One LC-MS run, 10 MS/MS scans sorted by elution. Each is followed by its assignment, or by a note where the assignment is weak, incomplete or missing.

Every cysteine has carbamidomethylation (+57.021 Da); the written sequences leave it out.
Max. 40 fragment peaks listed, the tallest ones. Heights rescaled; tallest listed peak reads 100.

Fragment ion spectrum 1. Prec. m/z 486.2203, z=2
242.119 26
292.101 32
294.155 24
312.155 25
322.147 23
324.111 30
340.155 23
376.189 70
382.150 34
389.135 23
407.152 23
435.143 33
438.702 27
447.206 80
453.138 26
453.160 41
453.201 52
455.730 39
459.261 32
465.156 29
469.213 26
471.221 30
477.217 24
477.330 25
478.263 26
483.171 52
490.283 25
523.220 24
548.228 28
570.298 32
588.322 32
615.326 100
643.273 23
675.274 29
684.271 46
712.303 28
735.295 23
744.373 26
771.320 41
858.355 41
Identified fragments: 376.19 -> y4, 465.16 -> b4-H2O, 477.22 -> p-H2O^2, 483.17 -> b4, 771.32 -> y7, 858.36 -> y8
Assignment: LSEELSGGR plus an aluminium ion in place of three protons (+23.958 Da), site not determined
Reliability: 0.90

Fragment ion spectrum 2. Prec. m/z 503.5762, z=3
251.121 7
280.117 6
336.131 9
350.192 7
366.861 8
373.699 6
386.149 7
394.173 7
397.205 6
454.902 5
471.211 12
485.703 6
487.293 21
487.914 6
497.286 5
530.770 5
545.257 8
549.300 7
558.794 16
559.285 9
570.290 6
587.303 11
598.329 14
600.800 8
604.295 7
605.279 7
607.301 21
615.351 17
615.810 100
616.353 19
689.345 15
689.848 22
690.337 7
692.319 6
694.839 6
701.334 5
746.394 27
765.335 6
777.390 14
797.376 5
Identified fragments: 251.12 -> a2, 336.13 -> b3, 558.79 -> y11^2, 587.30 -> y12^2, 607.30 -> y13-NH3^2, 615.81 -> y13^2, 689.35 -> y14^2, 689.85 -> y14^2 13C
Assignment: MFGGPGTASR(me)PSSSR
Reliability: 0.30

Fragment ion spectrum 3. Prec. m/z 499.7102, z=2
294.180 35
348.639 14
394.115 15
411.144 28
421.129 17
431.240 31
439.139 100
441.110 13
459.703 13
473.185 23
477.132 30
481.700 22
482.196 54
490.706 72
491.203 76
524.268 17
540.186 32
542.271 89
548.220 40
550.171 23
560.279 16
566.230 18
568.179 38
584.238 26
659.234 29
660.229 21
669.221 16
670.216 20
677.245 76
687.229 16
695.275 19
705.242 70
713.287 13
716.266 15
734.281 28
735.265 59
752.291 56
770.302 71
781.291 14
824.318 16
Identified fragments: 294.18 -> y2, 411.14 -> a4, 421.13 -> b4-H2O, 431.24 -> y3, 439.14 -> b4, 477.13 -> int. GE(al)EH, 490.71 -> p-H2O^2, 491.20 -> p-NH3^2, 540.19 -> a5, 542.27 -> y4-H2O, 550.17 -> b5-H2O, 560.28 -> y4, 568.18 -> b5, 677.25 -> a6, 687.23 -> b6-H2O, 695.28 -> y5-H2O, 705.24 -> b6, 713.29 -> y5, 752.29 -> y6-H2O, 770.30 -> y6
Assignment: DLGEEHFK, carrying an aluminium ion in place of three protons (+23.958 Da) at an undetermined site
Reliability: 0.90

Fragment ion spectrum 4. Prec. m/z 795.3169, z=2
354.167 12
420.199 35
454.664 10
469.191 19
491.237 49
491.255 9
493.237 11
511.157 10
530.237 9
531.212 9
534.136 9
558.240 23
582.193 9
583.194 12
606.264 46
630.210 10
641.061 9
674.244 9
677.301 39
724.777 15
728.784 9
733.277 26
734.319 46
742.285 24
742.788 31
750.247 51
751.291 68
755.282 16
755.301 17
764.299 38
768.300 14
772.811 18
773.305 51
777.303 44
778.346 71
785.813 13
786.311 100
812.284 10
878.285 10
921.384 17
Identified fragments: 354.17 -> b3-H2O, 420.20 -> y3, 469.19 -> b4-H2O, 491.24 -> y4, 558.24 -> b5, 606.26 -> y5, 677.30 -> y6, 778.35 -> y7, 786.31 -> p-H2O^2, 812.28 -> b7
Assignment: ELEDATETADAMNR, carrying an aluminium ion in place of three protons (+23.958 Da) at an undetermined site
Reliability: 0.90

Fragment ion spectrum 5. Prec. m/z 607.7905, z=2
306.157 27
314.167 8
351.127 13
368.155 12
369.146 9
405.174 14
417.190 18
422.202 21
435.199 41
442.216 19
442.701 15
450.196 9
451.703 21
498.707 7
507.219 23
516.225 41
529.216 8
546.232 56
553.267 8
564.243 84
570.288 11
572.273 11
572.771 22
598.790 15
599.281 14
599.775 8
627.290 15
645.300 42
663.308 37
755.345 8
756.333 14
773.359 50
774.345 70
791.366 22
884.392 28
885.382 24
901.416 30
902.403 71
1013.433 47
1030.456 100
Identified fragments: 306.16 -> y2, 314.17 -> b3, 417.19 -> y3-H2O, 435.20 -> y3, 442.70 -> y7-NH3^2, 507.22 -> y8-NH3^2, 546.23 -> y4, 570.29 -> b5, 572.27 -> y9^2, 598.79 -> p-H2O^2, 599.28 -> p-NH3^2, 627.29 -> y5-H2O, 645.30 -> y5, 755.35 -> y6-H2O, 756.33 -> y6-NH3, 773.36 -> y6, 884.39 -> y7-NH3, 901.42 -> y7, 1013.43 -> y8-NH3, 1030.46 -> y8
Assignment: ALEQQVE(-h2o)EMR
Reliability: 0.65
Runners-up: ALEQQVEE(-h2o)MR (prob. 0.15)
The fragments leave the site open.

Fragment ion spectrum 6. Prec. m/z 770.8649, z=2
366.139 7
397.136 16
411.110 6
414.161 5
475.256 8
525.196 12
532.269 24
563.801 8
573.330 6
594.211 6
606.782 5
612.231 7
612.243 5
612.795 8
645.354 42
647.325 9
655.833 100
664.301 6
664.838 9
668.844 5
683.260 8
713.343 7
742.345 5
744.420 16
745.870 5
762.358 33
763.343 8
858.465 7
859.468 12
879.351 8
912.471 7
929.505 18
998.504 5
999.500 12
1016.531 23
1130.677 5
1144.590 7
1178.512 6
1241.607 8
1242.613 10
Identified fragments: 397.14 -> b4, 475.26 -> y4, 525.20 -> b5, 532.27 -> y5, 563.80 -> y11-H2O^2, 594.21 -> b6-H2O, 612.23 -> b6, 645.35 -> y6, 647.33 -> y13-NH3^2, 655.83 -> y13^2, 683.26 -> b7, 713.34 -> y14^2, 744.42 -> y7, 762.36 -> p-NH3^2, 858.47 -> y8, 879.35 -> b9-NH3, 912.47 -> y9-NH3, 929.51 -> y9, 999.50 -> y10-NH3, 1016.53 -> y10, 1144.59 -> y11, 1178.51 -> b12-NH3
Assignment: DDPS(-h2o)QSANVLGEAQK
Reliability: 0.65
Runners-up: DD(-h2o)PSQSANVLGEAQK (prob. 0.15); D(-h2o)DPSQSANVLGEAQK (prob. 0.10)
The fragments leave the site open.

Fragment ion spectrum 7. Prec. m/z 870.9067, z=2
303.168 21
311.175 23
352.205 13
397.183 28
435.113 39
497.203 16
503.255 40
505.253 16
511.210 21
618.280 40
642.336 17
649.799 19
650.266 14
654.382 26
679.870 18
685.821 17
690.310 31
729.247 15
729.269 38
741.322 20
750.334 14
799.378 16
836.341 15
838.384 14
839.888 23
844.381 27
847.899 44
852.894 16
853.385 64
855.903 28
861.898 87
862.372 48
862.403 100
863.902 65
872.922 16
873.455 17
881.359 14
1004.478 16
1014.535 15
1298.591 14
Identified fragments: -
Assignment: unidentified

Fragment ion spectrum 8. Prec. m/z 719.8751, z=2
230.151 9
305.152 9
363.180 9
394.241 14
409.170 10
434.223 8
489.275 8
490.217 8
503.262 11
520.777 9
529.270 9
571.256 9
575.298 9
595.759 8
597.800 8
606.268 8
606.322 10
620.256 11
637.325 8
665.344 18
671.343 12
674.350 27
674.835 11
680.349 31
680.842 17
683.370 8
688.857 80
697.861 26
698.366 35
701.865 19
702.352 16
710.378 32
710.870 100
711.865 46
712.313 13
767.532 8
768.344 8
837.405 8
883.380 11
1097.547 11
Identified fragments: 230.15 -> y2-H2O, 394.24 -> b4-H2O, 571.26 -> y5, 597.80 -> y11-NH3^2, 606.32 -> y11^2, 710.87 -> p-H2O^2, 768.34 -> y7-H2O
Assignment: QVLALQSQLADTK, carrying an aluminium ion in place of three protons (+23.958 Da) at an undetermined site
Reliability: 0.30

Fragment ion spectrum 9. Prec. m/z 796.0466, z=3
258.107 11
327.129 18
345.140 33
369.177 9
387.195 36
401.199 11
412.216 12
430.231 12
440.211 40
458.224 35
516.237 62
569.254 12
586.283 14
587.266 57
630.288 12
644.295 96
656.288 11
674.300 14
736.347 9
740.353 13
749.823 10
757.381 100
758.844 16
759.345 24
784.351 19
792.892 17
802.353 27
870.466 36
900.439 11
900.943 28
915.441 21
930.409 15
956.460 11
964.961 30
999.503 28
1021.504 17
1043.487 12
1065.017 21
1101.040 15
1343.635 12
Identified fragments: 258.11 -> b3, 327.13 -> b4-H2O, 345.14 -> b4, 387.20 -> y3, 401.20 -> int. ASLE, 430.23 -> a5, 440.21 -> b5-H2O, 458.22 -> b5, 516.24 -> y4, 569.25 -> b6-H2O, 587.27 -> b6, 644.30 -> y5, 656.29 -> b7-H2O, 674.30 -> b7, 736.35 -> y12^2, 740.35 -> y6-NH3, 757.38 -> y6, 784.35 -> b8-H2O, 792.89 -> y13^2, 802.35 -> b8, 870.47 -> y7, 900.44 -> y15^2, 915.44 -> b9, 956.46 -> y16-NH3^2, 964.96 -> y16^2, 999.50 -> y8, 1021.50 -> y17^2, 1043.49 -> b10, 1065.02 -> y18^2, 1343.64 -> y11
Assignment: DAASLESQLQDTQELLQEET(-h2o)R
Reliability: 0.55
Runners-up: DAASLESQLQDTQELLQEE(-h2o)TR (prob. 0.25); DAASLESQLQDTQELLQE(-h2o)ETR (prob. 0.05)
The fragments leave the site open.

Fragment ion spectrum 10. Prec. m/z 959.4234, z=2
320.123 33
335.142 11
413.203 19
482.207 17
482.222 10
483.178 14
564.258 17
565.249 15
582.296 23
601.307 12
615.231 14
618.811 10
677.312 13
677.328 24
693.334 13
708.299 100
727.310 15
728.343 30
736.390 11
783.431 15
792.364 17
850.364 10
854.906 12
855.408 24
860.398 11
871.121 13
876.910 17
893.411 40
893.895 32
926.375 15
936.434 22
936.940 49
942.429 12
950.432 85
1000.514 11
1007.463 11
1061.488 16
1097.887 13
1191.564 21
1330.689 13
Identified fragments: 335.14 -> y3, 482.21 -> y4, 677.33 -> b6, 708.30 -> y6, 792.36 -> b7, 893.41 -> b8, 926.38 -> y8, 950.43 -> p-H2O^2, 1061.49 -> b10-H2O
Assignment: ADFVLMDTVSMPEFMAN
Reliability: 0.90

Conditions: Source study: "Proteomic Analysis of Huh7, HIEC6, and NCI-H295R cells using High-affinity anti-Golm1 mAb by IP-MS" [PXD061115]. Biological source: Homo sapiens. The peptides result from digestion with trypsin. The instrument used was Bruker Daltonics timsTOF series.